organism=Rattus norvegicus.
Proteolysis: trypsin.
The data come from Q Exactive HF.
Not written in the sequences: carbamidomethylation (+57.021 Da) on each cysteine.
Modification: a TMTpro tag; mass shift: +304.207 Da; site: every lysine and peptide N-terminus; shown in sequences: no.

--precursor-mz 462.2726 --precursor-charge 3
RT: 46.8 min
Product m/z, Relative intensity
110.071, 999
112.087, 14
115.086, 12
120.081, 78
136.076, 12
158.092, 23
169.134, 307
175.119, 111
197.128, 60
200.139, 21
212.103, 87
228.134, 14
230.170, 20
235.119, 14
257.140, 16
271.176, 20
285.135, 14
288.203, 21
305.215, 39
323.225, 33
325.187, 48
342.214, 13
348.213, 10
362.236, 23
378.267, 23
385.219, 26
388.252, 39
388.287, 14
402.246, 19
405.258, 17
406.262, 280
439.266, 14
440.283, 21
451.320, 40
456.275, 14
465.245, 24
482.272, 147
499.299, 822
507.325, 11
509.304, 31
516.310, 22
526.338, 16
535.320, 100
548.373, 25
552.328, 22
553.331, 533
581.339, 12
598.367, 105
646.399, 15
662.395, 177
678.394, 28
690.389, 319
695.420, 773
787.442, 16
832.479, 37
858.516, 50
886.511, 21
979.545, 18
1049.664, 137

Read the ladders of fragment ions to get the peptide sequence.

Precursor m/z = 462.2726, charge = 3+, neutral mass = 1383.796 Da.

y series from the C-terminal end, starting value H2O + H+ (19.018):
y1 175.119: +156.101 = R
y2 288.203: +113.084 = L/I
y3 402.246: +114.043 = N
y4 499.299: +97.053 = P
y5 598.367: +99.068 = V
y6 695.420: +97.053 = P
y7 832.479: +137.059 = H
y8 979.545: +147.066 = F
MH+ exceeds the last y ion by 405.26, corresponding to T with the terminal +304.21

We read the b series from the N-terminus, starting from a proton (1.007):
b1 406.262: +405.255 = T with the terminal +304.21
b2 553.331: +147.069 = F
b3 690.389: +137.058 = H
b4 787.442: +97.053 = P
b5 886.511: +99.069 = V

TFHPVPNLR is the matched peptide, and its calculated mass is 1383.795 Da. Telling L from I takes more than these masses.

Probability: 0.99
Fragment annotation: 110.071 = imm(H), 112.087 = imm(R-NH3), 120.081 = imm(F), 158.092 = y(1)-NH3, 169.134 = internal-PV-CO, 175.119 = y(1), 197.128 = internal-PV, 200.139 = internal-NL-CO, 212.103 = internal-PN, 228.134 = internal-NL, 235.119 = internal-HP, 257.140 = internal-FH-CO, 271.176 = y(2)-NH3, 285.135 = internal-FH, 288.203 = y(2), 305.215 = whole tag, 325.187 = internal-PNL, 348.213 = y(6)^2, 378.267 = a(1), 385.219 = y(3)-NH3, 402.246 = y(3), 406.262 = b(1), 482.272 = y(4)-NH3, 499.299 = y(4), 535.320 = b(2)-H2O, 553.331 = b(2), 581.339 = y(5)-NH3, 598.367 = y(5), 662.395 = a(3), 678.394 = y(6)-NH3, 690.389 = b(3), 695.420 = y(6), 787.442 = b(4), 832.479 = y(7), 858.516 = a(5), 886.511 = b(5), 979.545 = y(8)